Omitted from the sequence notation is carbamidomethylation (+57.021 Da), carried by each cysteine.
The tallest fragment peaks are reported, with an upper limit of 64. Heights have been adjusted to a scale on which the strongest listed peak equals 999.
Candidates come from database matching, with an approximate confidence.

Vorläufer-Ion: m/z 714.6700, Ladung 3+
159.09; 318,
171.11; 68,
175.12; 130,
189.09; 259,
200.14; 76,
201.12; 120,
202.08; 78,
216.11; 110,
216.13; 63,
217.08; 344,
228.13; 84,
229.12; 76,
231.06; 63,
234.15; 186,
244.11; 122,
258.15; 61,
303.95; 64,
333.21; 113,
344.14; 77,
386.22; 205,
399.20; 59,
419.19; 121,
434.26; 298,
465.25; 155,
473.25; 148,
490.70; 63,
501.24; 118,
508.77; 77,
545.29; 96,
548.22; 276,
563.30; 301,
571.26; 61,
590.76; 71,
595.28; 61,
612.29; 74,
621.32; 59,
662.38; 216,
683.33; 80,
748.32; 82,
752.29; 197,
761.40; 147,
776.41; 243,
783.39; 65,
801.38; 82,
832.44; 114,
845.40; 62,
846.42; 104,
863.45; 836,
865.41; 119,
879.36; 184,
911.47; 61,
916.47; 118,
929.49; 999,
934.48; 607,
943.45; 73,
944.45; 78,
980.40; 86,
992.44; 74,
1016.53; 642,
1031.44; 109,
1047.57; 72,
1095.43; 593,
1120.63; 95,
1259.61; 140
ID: SEMKM(+15.99)EIDDLASNVETVSK
Confidence: 60%
Next best: SEM(+15.99)KMEIDDLASNVETVSK (35%)
The site of the modification is ambiguous.
Organism: Mus musculus
Observed mass: 2140.988 Da
Fragment matches, assuming the first:
ion	m/z
y2	234.15
y3	333.21
y4	434.26
y5	563.30
y6	662.38
y7	776.41
y8	863.45
y9	934.48
y10	1047.57
b2	217.08
b6	752.29
b8	980.40
b8++	490.70
b9	1095.43
b9++	548.22
y2-H2O	216.13
y5-H2O	545.29
y8-NH3	846.42
y9-H2O	916.47
y12-H2O	1259.61
b7-CH4SO	801.38
b9-CH4SO	1031.44
a2	189.09
int(TV)	201.12
int(SN)	202.08
int(ID)	229.12
int(DD)	231.06
int(IDD)	344.14

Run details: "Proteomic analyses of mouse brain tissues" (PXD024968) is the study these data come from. Organism of origin: Mus musculus. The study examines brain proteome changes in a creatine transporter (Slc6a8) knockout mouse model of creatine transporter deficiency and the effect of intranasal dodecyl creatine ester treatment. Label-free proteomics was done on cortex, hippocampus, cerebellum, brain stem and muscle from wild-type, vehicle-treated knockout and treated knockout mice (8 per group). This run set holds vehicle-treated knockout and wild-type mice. Protein cleavage by trypsin. MS instrument: Q Exactive HF | fragmentation: HCD.